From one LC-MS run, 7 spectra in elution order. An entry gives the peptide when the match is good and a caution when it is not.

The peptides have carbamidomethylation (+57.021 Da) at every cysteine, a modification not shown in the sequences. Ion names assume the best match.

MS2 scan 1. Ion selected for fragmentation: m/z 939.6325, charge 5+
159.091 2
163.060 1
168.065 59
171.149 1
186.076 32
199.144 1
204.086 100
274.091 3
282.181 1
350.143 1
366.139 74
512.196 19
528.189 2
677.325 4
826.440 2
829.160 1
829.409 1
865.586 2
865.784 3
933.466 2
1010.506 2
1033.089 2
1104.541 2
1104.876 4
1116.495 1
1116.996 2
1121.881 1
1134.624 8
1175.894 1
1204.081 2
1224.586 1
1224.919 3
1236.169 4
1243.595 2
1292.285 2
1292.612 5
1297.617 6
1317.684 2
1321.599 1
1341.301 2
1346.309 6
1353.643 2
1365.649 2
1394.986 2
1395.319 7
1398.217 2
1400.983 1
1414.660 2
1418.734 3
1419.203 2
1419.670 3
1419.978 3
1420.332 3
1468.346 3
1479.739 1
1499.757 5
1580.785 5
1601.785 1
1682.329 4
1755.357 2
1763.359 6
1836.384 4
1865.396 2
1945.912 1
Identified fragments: -
Peptide call: no peptide assigned

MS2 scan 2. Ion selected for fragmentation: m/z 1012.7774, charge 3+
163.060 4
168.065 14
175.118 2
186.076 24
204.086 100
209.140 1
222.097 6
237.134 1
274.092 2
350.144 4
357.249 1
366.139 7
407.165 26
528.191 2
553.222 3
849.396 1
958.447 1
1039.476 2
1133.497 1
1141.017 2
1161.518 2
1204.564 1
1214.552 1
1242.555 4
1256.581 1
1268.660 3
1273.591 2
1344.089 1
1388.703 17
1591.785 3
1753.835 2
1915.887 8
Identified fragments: -
Peptide call: not identified

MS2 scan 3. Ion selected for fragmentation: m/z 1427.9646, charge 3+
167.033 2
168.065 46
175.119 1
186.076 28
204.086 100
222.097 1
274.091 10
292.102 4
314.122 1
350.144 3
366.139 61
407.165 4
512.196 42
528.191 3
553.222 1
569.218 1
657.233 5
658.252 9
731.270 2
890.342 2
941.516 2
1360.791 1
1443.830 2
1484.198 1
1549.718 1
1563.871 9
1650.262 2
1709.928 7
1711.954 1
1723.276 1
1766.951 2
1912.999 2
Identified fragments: -
Peptide call: none found

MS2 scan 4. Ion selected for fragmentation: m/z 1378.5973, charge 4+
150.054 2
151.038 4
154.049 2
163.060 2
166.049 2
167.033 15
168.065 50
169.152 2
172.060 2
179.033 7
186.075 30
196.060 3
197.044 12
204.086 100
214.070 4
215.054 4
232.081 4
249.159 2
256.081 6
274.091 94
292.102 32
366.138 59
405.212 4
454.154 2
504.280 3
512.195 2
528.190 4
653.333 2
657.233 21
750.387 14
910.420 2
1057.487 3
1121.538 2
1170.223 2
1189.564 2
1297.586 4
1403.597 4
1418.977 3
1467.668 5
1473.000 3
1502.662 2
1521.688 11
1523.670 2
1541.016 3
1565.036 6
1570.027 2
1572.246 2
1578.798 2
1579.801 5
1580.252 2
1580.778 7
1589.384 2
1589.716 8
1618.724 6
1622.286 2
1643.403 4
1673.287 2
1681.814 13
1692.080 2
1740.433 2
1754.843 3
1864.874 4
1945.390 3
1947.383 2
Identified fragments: HexNAc-2H2O oxonium = 168.065 | HexNAc-H2O oxonium = 186.075 | HexNAc oxonium = 204.086 | a2+ = 249.159 | NeuAc-H2O oxonium = 274.091 | NeuAc oxonium = 292.102 | HexHexNAc oxonium = 366.138 | b3+ = 405.212 | b4+ = 504.280 | HexHexNAcFuc oxonium = 512.195 | Hex2HexNAc oxonium = 528.190 | y6+ = 653.333 | HexHexNAcNeuAc oxonium = 657.233 | y7+ = 750.387 | y8+ = 910.420 | y9+ = 1057.487 | Y1+++ = 1121.538 | Y1+Fuc+++ = 1170.223 | y13+ = 1403.597 | y14+ = 1502.662 | Y0++ = 1580.252 | Y1++ = 1681.814 | Y1+Fuc++ = 1754.843 | Y4++ = 1945.390
Peptide call: YIQVVYLHNNN(+2350.83)ISVVGSSDFCPPGHNTK via the M+1 peak
Confidence: 0.90
Other contenders: n/a
Theoretical neutral mass: 5509.3547 Da
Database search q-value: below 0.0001

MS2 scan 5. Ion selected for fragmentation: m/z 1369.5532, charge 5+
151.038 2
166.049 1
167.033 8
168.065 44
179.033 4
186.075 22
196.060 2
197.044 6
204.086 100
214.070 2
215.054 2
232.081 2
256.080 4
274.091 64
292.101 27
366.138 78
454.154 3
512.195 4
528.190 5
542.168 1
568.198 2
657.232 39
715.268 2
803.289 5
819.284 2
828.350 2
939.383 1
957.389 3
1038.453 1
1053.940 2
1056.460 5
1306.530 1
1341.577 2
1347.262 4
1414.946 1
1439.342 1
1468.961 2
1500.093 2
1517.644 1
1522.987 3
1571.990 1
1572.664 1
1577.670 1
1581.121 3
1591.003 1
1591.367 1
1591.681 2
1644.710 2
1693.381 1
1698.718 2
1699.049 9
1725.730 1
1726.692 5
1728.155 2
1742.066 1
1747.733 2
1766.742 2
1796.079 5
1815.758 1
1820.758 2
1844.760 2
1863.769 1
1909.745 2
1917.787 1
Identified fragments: -
Peptide call: not identified

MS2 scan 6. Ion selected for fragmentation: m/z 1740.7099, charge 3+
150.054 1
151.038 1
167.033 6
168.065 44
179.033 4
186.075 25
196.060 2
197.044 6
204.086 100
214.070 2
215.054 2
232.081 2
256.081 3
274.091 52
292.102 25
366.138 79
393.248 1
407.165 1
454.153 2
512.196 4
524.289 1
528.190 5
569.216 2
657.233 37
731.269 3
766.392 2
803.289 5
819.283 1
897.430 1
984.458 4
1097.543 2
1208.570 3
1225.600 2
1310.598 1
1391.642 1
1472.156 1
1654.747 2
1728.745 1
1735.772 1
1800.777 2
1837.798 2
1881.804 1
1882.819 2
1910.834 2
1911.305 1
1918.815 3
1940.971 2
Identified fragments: -
Peptide call: not identified

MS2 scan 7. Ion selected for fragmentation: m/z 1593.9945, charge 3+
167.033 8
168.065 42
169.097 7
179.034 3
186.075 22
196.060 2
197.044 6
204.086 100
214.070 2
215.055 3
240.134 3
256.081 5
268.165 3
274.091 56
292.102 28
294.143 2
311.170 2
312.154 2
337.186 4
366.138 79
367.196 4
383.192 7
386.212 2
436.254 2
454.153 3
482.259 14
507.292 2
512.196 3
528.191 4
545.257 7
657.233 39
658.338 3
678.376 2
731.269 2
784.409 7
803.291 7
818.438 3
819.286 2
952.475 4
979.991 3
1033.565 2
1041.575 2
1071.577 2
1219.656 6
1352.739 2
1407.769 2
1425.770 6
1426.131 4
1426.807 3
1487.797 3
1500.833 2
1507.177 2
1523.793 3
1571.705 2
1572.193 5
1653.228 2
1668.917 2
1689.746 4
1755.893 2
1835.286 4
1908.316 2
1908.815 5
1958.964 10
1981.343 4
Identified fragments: HexNAc-2H2O oxonium = 168.065 | HexNAc-H2O oxonium = 186.075 | HexNAc oxonium = 204.086 | NeuAc-H2O oxonium = 274.091 | NeuAc oxonium = 292.102 | HexHexNAc oxonium = 366.138 | HexHexNAcFuc oxonium = 512.196 | Hex2HexNAc oxonium = 528.191 | y5+ = 545.257 | HexHexNAcNeuAc oxonium = 657.233 | y6+ = 658.338 | y8+ = 952.475 | Y1++ = 979.991 | y11-H2O+ = 1219.656 | Y0+ = 1755.893 | Y1+ = 1958.964
Peptide call: YLGNATAIFFLPDEGK plus an N-glycan near 3024 Da; its composition is open
Confidence: 0.90
Other contenders: n/a

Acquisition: Protease for the digest: trypsin. Acquired with HCD fragmentation.